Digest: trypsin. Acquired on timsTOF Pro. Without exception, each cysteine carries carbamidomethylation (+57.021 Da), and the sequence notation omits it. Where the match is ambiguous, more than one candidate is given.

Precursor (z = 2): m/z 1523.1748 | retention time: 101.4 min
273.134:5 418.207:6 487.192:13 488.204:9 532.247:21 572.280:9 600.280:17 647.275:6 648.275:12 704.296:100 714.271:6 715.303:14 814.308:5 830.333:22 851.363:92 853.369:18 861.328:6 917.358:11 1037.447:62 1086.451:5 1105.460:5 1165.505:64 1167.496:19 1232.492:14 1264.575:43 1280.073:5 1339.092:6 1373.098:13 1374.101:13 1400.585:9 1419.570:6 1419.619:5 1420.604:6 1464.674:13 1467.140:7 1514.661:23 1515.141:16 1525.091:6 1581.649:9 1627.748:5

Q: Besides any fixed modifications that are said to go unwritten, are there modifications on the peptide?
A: No reportable modification.

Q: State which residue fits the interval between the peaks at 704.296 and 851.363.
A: The gap is 147.067, which matches phenylalanine (F), residue mass 147.068.

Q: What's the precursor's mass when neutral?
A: (m/z − 1.00728) × 2 = 3044.335 Da.

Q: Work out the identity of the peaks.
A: [(418.21, "y3+ +QDR"), (532.25, "y4+ +N"), (647.28, "y5+ +D"), (704.30, "y6+ +G"), (851.36, "y7+ +F"), (1037.45, "y8+ +W"), (1165.51, "y9+ +Q"), (1264.58, "y10+ +V"), (1464.67, "y12+ +SI"), (1627.75, "y13+ +Y"), (1280.07, "y21++"), (1373.10, "y23++ +AD"), (487.19, "b4+"), (600.28, "b5+ +I"), (715.30, "b6+ +D"), (830.33, "b7+ +D"), (917.36, "b8+ +S"), (1232.49, "b10+ +WE"), (1581.65, "b13+ +SVY"), (1400.59, "b12-H2O+"), (273.13, "a2+"), (572.28, "a5+"), (1514.66, "prec-NH3++")]

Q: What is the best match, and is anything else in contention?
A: NWADIDDSWESVYSIVQWFGDNQDR (0.99)